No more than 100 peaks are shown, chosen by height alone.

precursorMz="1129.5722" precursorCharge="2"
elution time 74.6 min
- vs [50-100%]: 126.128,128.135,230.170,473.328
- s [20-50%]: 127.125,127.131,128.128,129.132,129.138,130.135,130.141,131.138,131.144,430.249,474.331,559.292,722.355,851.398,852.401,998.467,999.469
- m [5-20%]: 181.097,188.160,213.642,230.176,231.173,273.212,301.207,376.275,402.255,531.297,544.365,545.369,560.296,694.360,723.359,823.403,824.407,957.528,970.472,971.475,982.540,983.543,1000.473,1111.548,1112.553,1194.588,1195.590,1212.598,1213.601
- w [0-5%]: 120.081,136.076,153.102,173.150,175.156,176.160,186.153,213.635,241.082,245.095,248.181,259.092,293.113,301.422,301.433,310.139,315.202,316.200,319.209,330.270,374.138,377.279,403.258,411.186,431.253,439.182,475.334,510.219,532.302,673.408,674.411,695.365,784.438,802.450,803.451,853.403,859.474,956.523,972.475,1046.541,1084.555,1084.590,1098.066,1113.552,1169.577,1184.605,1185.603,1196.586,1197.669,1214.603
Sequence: [TMT6plex]-AEEYEFLTPM[Oxidation]EEAPK[TMT6plex]
ID confidence: 0.99
Theoretical neutral mass: 2257.1230 Da
Matched intensity: 92%
Bonds covered: 13 of 14
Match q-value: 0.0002
From protein: Rho GDP-dissociation inhibitor 1 (Arhgdia, Q99PT1)
Measured neutral mass: 2257.130 Da
Fragment annotation:
y2 473.33
intact tag 230.17
tag reporter 128.14
tag reporter 126.13
b5 851.40
b3 559.29
tag reporter 130.14
tag reporter 127.13
tag reporter 129.14
b5 iso1 852.40
b6 iso1 999.47
tag reporter 131.14
b6 998.47
tag reporter 128.13
tag reporter 130.14
y2 iso1 474.33
tag reporter 129.13
b2 430.25
tag reporter 127.13
tag reporter 131.14
b4 722.36
y3 544.37
y1 376.28
b7 iso1 1112.55
y7-64 982.54
a5 823.40
a3 531.30
b1 301.21
y14-18^2 970.47
b7 1111.55
y7-64 iso1 983.54
b3 iso1 560.30
a4 694.36
a1 273.21
a2 402.26
b4 iso1 723.36
b8 iso1 1213.60
a5 iso1 824.41
b8-18 iso1 1195.59
intact tag iso1 231.17
b8-18 1194.59
y3 iso1 545.37
b8 1212.60
b6 iso2 1000.47
b2 iso1 431.25
b5 iso2 853.40
a4 iso1 695.37
y4 673.41
internal-PM[Oxidation] 245.10
y1 iso1 377.28
y5 802.45
a3 iso1 532.30
internal-PM[Oxidation]E 374.14
b7 iso2 1113.55
imm. F 120.08
internal-EY 293.11
internal-EE 259.09
y5-18 784.44
b8-18 iso2 1196.59
y5 iso1 803.45
imm. Y 136.08
b8 iso2 1214.60
a2 iso1 403.26
y4 iso1 674.41
y7 1046.54
y2 iso2 475.33
a8 1184.61
a8 iso1 1185.60
internal-EE-18 241.08

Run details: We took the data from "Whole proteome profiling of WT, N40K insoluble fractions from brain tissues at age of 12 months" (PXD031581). Organism(s): Mus musculus. Hippocampus extracted with RIPA; insoluble pellet in 8 M urea/2% SDS, in-gel digestion, TMT labeling, basic pH RP-HPLC into 80 fractions, 2.5 h C18 nanoLC gradient, Q Exactive HF data-dependent MS/MS. The sample: run type: fraction series; material: hippocampus; time: 12 months of age; extract: RIPA-insoluble fraction (8 M urea, 2% SDS); tmt mix: wild type and N40K transgenic; fraction: 28. Proteolysis was carried out with trypsin. Precursors were fragmented using HCD; instrument: Q Exactive HF.